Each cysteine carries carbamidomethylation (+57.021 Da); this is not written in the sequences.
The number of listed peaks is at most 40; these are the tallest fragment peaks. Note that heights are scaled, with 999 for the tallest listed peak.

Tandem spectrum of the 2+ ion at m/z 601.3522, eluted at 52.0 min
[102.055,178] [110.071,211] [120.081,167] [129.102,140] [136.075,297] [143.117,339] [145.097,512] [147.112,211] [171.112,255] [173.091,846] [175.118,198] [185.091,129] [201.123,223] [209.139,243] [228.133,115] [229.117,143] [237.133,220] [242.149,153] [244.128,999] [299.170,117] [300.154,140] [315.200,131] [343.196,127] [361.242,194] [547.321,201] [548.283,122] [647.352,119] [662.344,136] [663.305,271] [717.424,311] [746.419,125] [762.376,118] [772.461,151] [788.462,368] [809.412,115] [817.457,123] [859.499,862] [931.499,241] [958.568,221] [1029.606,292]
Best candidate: TAAVAAGLWTIK [confident, 99%]
Elemental formula: C56H92N14O15
Share of listed intensity explained: 62%
Precursor neutral mass: 1200.690 Da
Termini: one end was not made by the enzyme
Peak identities: y(1) +K 147.112, y(3) +TI 361.242, y(4) +W 547.321, y(6) +GL 717.424, y(7) +A 788.462, y(8) +A 859.499, y(9) +V 958.568, y(10) +A 1029.606, b(2) +TA 173.091, b(3) +A 244.128, b(4) +V 343.196, y(1)-H2O 129.102, a(2) 145.097, a(4) 315.200, int(AV-CO) 143.117, int(AV) 171.112, int(AAV) 242.149, int(VAAG) 299.170

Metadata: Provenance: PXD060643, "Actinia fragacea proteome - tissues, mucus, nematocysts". The specimen is from Actinia fragacea. Conditions of this sample: extract: SDT buffer protein extract, trypsin digest. Proteins were proteolysed with trypsin. Recorded on Q Exactive HF.